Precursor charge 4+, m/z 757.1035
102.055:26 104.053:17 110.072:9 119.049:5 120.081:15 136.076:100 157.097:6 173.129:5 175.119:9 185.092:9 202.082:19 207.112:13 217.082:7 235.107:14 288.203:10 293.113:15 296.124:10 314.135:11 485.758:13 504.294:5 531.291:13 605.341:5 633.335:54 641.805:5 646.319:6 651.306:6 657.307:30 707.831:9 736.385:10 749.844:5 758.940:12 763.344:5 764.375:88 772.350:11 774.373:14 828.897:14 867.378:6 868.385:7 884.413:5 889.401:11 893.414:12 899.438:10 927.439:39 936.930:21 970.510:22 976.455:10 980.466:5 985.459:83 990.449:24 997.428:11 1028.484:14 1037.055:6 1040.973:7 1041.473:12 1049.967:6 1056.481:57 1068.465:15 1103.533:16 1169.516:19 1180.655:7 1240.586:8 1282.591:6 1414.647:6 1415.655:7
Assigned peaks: 102.055 = immonium E, 104.053 = immonium M, 110.072 = immonium H, 120.081 = immonium F, 136.076 = immonium Y, 157.097 = internal PS-28, 175.119 = y1, 185.092 = internal PS, 217.082 = internal SE, 288.203 = y2, 293.113 = internal YE, 296.124 = internal EPS-18, 314.135 = internal EPS, 504.294 = b4, 531.291 = y4, 605.341 = a5, 633.335 = b5, 646.319 = y5, 657.307 = y17^3, 707.831 = y12^2, 736.385 = a6, 763.344 = y13-18^2, 764.375 = b6, 772.350 = y13^2, 774.373 = y6, 828.897 = y14^2, 889.401 = y7, 899.438 = a7, 927.439 = b7, 936.930 = y16^2, 976.455 = y17-18^2, 985.459 = y17^2, 990.449 = y8, 1028.484 = a8, 1040.973 = y18-18^2, 1041.473 = y18-17^2, 1056.481 = b8, 1103.533 = y9, 1414.647 = y12, 1415.655 = y12 isotope
Proposed peptides:
1) RSIFEMYEPSELESSHLTDQDNEIR (prob. 99%)
Modified residues: none
Calculated mass: 3024.3771 Da
Precursor mass error: +2.6 ppm
Share of listed intensity explained: 78%
Backbone bonds with an ion: 17 of 24
Protein's organism: Homo sapiens
Stretches of unproven order: R1-F4, S10-E11, S14-H16, N22-E23

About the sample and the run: In terms of species, the sample is from Homo sapiens. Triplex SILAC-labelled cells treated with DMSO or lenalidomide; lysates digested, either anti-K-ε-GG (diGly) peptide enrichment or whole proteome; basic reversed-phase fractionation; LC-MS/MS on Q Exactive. Sample conditions: extract: whole proteome; method: triplex SILAC (light/medium/heavy), basic reversed-phase fractionation, Q Exactive; silac mix: light DMSO, medium lenalidomide 1 uM, heavy lenalidomide 10 uM; fraction: 01. Enzymatic digestion was performed using trypsin. Precursors were fragmented using HCD.